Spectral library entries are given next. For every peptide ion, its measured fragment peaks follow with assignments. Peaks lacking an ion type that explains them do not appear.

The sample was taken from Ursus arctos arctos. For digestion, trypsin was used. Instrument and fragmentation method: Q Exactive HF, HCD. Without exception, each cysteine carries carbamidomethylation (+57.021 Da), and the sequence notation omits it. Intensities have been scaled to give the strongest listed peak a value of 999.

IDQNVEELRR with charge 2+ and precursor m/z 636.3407
101.072 160 Q immonium
112.088 101 R-NH3 immonium
175.120 470 y1
201.125 67 a2
229.119 128 b2
243.110 64 int. QN
244.093 74 int. DQ
314.194 45 y2-NH3
357.175 71 b3
427.280 57 y3-NH3
444.305 96 y3
458.255 51 y7^2
471.220 88 b4
513.279 223 y8-H2O^2
513.774 379 y8-NH3^2
522.285 999 y8^2
556.319 98 y4-NH3
571.290 57 y9-NH3^2
573.348 72 y4
579.799 148 y9^2
627.333 89 p-H2O^2
627.831 151 p-NH3^2
685.366 208 y5-NH3
702.390 86 y5
784.435 74 y6-NH3
801.462 38 y6
898.478 94 y7-NH3
915.504 62 y7
1026.540 57 y8-NH3
1097.563 84 b9
1098.567 87 b9 isotope
1141.557 110 y9-NH3
Est. probability: 99%

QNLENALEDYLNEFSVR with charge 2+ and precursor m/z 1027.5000
175.120 491 y1
225.100 201 b2-H2O
226.083 190 b2-NH3
243.110 334 b2
339.166 344 b3-NH3
356.195 204 b3
508.290 243 y4
653.291 658 b6-NH3
751.375 357 y6
864.465 302 y7
1018.491 331 p-H2O^2
1142.553 684 y9
1253.587 185 y10-H2O
1271.596 999 y10
1384.680 949 y11
1455.718 554 y12
1569.763 736 y13
1698.808 332 y14
Est. probability: 99%

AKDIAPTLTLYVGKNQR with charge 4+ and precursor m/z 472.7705
136.076 429 Y immonium
171.113 83 int. PT-CO
175.119 130 y1
181.097 78 int. PT-H2O
187.144 500 int. TL-CO
197.129 114 int. TL-H2O
199.108 81 int. PT
200.139 114 b2
201.123 316 int. DI-CO
215.139 246 int. TL
229.118 146 int. DI
249.159 128 int. LY-CO
277.154 71 int. LY
301.672 78 y5^2
315.166 191 b3
351.207 135 y6^2
378.202 73 int. TLY
400.255 78 a4
417.220 237 y3
428.250 213 b4
432.738 258 y7^2
489.280 152 y8^2
499.288 226 b5
539.803 195 y9^2
545.314 135 y4
585.310 100 y5-NH3
602.337 999 y5
679.381 83 b7-H2O
701.405 710 y6
864.469 751 y7
977.552 220 y8
1078.601 180 y9
Est. probability: 99%